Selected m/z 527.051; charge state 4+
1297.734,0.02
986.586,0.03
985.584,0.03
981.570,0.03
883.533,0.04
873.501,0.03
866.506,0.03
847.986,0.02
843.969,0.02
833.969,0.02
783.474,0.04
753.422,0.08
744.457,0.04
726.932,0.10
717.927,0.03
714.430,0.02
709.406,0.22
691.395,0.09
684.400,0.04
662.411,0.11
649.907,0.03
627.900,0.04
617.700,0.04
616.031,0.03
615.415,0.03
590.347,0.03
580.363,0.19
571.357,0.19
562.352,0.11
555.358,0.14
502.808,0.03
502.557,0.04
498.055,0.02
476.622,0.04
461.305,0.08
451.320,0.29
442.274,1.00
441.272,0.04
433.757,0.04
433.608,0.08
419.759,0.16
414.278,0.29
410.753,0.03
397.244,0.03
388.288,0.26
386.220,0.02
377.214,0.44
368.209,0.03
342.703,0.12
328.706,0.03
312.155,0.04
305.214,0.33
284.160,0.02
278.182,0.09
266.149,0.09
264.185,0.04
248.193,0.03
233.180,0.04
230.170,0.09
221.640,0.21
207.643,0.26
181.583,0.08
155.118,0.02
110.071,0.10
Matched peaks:
m/z 110.071: immonium H
m/z 221.640: b1^2+
m/z 278.182: b2^2+
m/z 305.214: cleaved tag
m/z 342.703: b3^2+
m/z 377.214: b4-98^2+
m/z 414.278: a1
m/z 433.757: b5-98^2+
m/z 442.274: b1
m/z 451.320: y1
m/z 502.557: prec-98^4+
m/z 502.808: prec-98^4+ isotope
m/z 555.358: b2
m/z 562.352: y2-18
m/z 571.357: y4^2+
m/z 580.363: y2
m/z 627.900: y5^2+
m/z 649.907: b6-98^2+
m/z 662.411: y6-98^2+
m/z 684.400: b3
m/z 691.395: y3-18
m/z 709.406: y3
m/z 714.430: b7-98^2+
m/z 726.932: y7-98^2+
m/z 753.422: b4-98
m/z 783.474: y8-98^2+
m/z 866.506: b5-98
Candidate: (+304.21)-HLES(+79.97)LK(+304.21)EEK(+304.21)
Reliability: 99%
Mods: a TMTpro tag on the N-terminus, phosphorylation on S4, a TMTpro tag on K6 and a TMTpro tag on K9
Theoretical neutral mass: 2104.1751 Da
Intensity explained: 69%
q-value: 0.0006
From protein: Uncharacterized protein PF3D7_1120000 (PF11_0207, Q8IIG7)

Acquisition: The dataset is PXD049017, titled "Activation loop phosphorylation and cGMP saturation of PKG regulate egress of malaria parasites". Source species: Plasmodium falciparum 3D7. Proteolysis was carried out with trypsin. The spectra come from Orbitrap Eclipse, and fragmentation was by HCD.